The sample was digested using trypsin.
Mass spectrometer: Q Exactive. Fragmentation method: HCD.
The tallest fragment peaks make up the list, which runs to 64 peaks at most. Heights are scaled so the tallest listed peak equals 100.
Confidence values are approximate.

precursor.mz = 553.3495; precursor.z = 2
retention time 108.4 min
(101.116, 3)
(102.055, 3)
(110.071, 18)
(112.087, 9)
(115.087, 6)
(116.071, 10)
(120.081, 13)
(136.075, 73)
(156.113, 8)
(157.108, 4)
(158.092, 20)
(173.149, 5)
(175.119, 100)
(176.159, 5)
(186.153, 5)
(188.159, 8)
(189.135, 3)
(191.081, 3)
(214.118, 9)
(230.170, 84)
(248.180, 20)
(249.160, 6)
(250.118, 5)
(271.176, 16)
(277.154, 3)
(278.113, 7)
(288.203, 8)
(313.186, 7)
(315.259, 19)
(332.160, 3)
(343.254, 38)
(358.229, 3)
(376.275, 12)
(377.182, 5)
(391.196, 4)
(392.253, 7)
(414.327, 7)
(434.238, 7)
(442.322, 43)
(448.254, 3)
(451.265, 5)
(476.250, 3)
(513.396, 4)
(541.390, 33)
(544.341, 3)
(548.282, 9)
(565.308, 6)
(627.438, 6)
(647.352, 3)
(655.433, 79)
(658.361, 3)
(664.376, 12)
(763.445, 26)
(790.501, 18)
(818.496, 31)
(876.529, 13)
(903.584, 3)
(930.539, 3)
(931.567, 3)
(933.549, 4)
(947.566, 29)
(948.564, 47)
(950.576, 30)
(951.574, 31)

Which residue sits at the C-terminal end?
Arginine [R].

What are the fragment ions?
175.12 -> y1 +R, 288.20 -> y2 +L, 451.27 -> y3 +Y, 565.31 -> y4 +N, 664.38 -> y5 +V, 763.45 -> y6 +V, 343.25 -> b1 +(+229.16)-L, 442.32 -> b2 +V, 541.39 -> b3 +V, 655.43 -> b4 +N, 818.50 -> b5 +Y, 157.11 -> y1-H2O, 158.09 -> y1-NH3, 271.18 -> y2-NH3, 434.24 -> y3-NH3, 548.28 -> y4-NH3, 647.35 -> y5-NH3, 315.26 -> a1, 414.33 -> a2, 513.40 -> a3, 627.44 -> a4, 790.50 -> a5, 544.34 -> p-H2O(2+), 214.12 -> int. VN, 249.16 -> int. YL-CO, 250.12 -> int. NY-CO, 277.15 -> int. YL, 278.11 -> int. NY, 313.19 -> int. VVN, 377.18 -> int. VNY, 391.20 -> int. NYL, 476.25 -> int. VVNY, 112.09 -> imm. R-NH3, 136.08 -> imm. Y, 230.17 -> cleaved tag

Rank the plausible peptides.
(+229.16)-LVVNYLR
ID confidence: firm
Other candidates: none found

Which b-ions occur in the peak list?
b1, b2, b3, b4 and b5.

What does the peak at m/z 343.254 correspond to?
It is b1 at m/z 343.254: the first residue (L), charge 1+.

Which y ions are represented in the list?
y1, y2, y3, y4, y5 and y6.